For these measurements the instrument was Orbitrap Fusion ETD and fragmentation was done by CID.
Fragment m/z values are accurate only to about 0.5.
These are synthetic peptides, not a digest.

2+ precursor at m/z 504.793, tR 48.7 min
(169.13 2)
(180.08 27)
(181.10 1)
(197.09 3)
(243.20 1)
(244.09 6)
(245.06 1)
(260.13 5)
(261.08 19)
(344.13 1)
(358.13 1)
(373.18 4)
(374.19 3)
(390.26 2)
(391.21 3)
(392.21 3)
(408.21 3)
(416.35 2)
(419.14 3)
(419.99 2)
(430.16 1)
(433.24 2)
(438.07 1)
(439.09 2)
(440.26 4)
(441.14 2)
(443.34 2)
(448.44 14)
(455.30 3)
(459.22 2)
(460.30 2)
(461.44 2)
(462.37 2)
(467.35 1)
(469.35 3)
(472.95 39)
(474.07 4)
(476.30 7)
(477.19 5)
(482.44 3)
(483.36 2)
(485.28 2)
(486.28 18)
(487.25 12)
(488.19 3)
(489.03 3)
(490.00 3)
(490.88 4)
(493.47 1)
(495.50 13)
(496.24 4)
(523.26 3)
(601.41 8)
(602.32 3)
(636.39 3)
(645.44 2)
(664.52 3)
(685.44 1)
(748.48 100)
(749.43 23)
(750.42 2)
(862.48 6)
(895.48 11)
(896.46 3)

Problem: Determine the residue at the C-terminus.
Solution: Lysine, K.

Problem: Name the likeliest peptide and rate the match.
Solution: LM(ox)FDLLLK
How sure: near certain
Alternatives: none

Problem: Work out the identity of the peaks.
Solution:
  260.13 y2
  373.18 y3
  486.28 y4
  601.41 y5
  748.48 y6
  895.48 y7
  448.44 y7 2+
  261.08 b2
  408.21 b3
  523.26 b4
  636.39 b5
  749.43 b6
  862.48 b7
  469.35 y4-NH3
  495.50 parent-H2O 2+
  602.32 y5 M+1
  750.42 b6 M+1
  896.46 y7 M+1

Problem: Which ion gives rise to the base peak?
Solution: Ion y6 is the peak at m/z 748.48: the last 6 residues (FDLLLK), charge 1+.